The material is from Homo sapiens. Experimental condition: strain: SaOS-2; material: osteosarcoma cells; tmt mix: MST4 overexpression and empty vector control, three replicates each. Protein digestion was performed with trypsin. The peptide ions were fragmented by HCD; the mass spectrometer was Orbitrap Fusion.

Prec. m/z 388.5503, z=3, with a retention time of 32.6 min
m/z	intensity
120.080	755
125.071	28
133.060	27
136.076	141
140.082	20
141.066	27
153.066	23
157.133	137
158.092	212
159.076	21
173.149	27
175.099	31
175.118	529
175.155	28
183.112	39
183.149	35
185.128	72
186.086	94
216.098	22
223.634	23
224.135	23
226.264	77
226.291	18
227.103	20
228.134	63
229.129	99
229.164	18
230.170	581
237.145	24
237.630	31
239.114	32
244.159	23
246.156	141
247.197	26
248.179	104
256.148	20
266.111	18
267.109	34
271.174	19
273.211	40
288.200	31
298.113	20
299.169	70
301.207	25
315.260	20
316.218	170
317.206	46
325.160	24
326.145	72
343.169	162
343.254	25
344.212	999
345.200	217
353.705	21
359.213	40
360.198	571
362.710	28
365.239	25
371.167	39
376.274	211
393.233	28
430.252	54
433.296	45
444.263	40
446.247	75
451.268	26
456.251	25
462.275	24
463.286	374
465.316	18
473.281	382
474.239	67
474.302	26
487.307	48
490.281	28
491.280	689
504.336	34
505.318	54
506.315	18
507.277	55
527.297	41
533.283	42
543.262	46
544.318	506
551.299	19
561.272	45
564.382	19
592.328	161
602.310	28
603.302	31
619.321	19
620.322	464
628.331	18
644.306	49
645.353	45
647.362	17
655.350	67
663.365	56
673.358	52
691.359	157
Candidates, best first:
  (+229.16)-NFEALNAR: 99%
Mods: a TMT 6/10/11-plex tag on the N-terminus; Elemental formula: C48[13C]4H83N14[15N]O15; Theoretical neutral mass: 1162.6298 Da; Intensity explained: 73%; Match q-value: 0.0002; From protein: Chromodomain-helicase-DNA-binding protein 4 (CHD4, Q14839); Neutral mass: 1162.629 Da; Residues the ladder does not order: none
Peak labels: 175.118: y1; 246.156: y2; 360.198: y3; 473.281: y4; 237.145: y4++; 544.318: y5; 673.358: y6; 344.212: b1; 491.280: b2; 620.322: b3; 691.359: b4; 158.092: y1-NH3; 229.129: y2-NH3; 343.169: y3-NH3; 456.251: y4-NH3; 527.297: y5-NH3; 655.350: y6-H2O; 602.310: b3-H2O; 316.218: a1; 463.286: a2; 592.328: a3; 663.365: a4; 157.133: int AL-CO; 185.128: int AL; 186.086: int NA; 228.134: int LN; 299.169: int ALN; 120.080: imm. F; 230.170: intact tag